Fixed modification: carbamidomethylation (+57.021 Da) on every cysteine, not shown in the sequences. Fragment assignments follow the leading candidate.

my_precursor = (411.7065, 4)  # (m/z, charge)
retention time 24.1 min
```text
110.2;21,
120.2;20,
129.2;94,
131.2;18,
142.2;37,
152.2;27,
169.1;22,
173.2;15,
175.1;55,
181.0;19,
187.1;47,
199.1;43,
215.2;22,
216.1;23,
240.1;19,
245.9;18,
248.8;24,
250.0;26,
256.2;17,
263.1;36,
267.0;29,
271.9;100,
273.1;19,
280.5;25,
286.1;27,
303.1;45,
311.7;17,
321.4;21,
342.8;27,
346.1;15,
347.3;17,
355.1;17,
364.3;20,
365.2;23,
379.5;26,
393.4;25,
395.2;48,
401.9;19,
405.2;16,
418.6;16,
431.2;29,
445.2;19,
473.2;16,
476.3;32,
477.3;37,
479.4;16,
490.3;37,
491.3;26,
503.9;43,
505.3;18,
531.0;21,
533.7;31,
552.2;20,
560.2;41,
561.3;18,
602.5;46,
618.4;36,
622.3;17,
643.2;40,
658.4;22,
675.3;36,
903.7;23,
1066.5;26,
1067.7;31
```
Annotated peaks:
y1 +R: 175.1
y2 +Q: 303.1
y2^2: 152.2
y3 +K: 431.2
y3^2: 216.1
y4 +E: 560.2
y5 +D: 675.3
y8 +YDL: 1066.5
y8^2: 533.7
y9^2 +H: 602.5
y11^3 +PE: 477.3
b2 +LT: 215.2
y2-NH3: 286.1
b8-H2O^2: 476.3
a2: 187.1
y4+i: 561.3
Candidate: LTPEHYDLDEKQR
Confidence: almost certain, 99%
Monoisotopic mass: 1642.7951 Da
Precursor error: +1.1 ppm
Explained intensity: 30%
Cleavages seen: 8 of 12
Source protein: Protein translocase subunit SecA (secA, B7KUB4)
Residues: 246-258

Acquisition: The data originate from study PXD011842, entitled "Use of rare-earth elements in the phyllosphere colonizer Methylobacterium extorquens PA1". Source species: Methylorubrum extorquens PA1. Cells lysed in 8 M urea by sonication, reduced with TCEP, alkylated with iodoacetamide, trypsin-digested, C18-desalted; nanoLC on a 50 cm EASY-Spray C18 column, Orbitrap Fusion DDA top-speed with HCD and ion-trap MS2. Sample conditions: strain: PA1; material: bacterial cells. Digestion protease: trypsin. Instrument = Orbitrap Fusion; fragmentation = HCD. Fragment masses are of low resolution, good to about 0.5 m/z.